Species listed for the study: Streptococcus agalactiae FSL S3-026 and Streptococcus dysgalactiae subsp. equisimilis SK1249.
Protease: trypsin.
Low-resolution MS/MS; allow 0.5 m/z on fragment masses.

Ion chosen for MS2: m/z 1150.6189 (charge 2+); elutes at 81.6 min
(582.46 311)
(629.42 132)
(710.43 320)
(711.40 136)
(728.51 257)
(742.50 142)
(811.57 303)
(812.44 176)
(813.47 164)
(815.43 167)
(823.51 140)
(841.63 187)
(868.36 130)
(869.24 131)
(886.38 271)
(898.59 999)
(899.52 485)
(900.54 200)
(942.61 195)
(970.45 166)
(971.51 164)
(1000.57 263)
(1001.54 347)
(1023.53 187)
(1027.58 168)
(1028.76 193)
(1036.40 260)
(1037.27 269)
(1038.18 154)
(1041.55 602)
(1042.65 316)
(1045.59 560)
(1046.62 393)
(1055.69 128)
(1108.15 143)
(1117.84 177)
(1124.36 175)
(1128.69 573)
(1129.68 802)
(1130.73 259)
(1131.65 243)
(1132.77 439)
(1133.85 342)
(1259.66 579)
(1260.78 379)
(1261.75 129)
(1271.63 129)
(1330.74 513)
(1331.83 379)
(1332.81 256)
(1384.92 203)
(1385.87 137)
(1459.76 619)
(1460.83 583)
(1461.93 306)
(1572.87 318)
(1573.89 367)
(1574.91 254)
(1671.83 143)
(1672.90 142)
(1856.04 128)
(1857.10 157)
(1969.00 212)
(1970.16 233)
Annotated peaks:
y5 582.46
y6 +Q 710.43
y7 +T 811.57
y8 +S 898.59
y9 +F 1045.59
y11 +IT 1259.66
y12 +A 1330.74
y13 +E 1459.76
y14 +I 1572.87
y15 +V 1671.83
b6 629.42
b7 +V 728.51
b8 +I 841.63
b9 +E 970.45
b10 +A 1041.55
b17 1856.04
b18 +L 1969.00
b8-H2O 823.51
b10-H2O 1023.53
a9 942.61
y9-H2O or y19-H2O^2+ 1027.58
y6 13C 711.40
y7 13C 812.44
y8 13C 899.52
b10 13C 1042.65
y9 13C 1046.62
y11 13C 1260.78
y12 13C 1331.83
y13 13C 1460.83
y14 13C 1573.89
y15 13C 1672.90
b17 13C 1857.10
b18 13C 1970.16
Best hit: VEALTDVIEAITFSTQHLANK
Estimated probability: 99%
Molecular formula: C102H166N26O34
Mass error: +7.5 ppm
Intensity explained: 59%
Bonds covered: 12 of 20
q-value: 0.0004
Precursor neutral mass: 2299.223 Da
Residues whose order the peaks leave open: V1-D6, I11-T12, A19-K21